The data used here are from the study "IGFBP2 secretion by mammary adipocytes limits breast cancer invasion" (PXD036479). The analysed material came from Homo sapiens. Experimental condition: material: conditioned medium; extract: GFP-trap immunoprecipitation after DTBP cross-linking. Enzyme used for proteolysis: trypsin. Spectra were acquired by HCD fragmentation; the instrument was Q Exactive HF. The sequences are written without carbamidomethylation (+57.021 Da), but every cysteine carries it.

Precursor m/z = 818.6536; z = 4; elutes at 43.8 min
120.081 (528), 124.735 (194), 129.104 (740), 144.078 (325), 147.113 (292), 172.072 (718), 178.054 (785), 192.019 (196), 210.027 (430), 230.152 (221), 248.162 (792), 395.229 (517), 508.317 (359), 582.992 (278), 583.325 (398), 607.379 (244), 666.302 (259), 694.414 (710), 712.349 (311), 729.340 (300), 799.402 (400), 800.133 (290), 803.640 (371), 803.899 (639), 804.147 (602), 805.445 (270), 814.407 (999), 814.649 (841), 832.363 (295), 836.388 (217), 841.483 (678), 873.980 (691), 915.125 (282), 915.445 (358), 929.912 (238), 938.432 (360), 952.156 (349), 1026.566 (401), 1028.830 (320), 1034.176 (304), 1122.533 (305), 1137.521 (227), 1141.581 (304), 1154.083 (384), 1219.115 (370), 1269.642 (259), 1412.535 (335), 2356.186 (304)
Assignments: y1 +K at 147.113; y2 +T at 248.162; y3 +F at 395.229; y4 +L at 508.317; y5 +V at 607.379; y6 +S at 694.414; y7 +F at 841.483; y9 +GQ at 1026.566; y10 +D at 1141.581; y11 +Q at 1269.642; y14²⁺ +VLK at 805.445; y15²⁺ +H at 873.980; y15³⁺ at 582.992; y20²⁺ at 1154.083; y24³⁺ at 915.125; y27³⁺ +QTQ at 1034.176; b1 +[Carbamyl]-Q at 172.072; b5 at 666.302; b7 +AV at 836.388; b12 at 1412.535; y1-H2O at 129.104; y2-H2O at 230.152; a1 at 144.078; precursor-NH3⁴⁺ at 814.407; Imm-F at 120.081; y15³⁺ isotope at 583.325
Candidate sequences: {"[Carbamyl]-QQTQHAVEGDCDIHVLKQDGQFSVLFTK": "80%"}
Observed mass: 3270.585 Da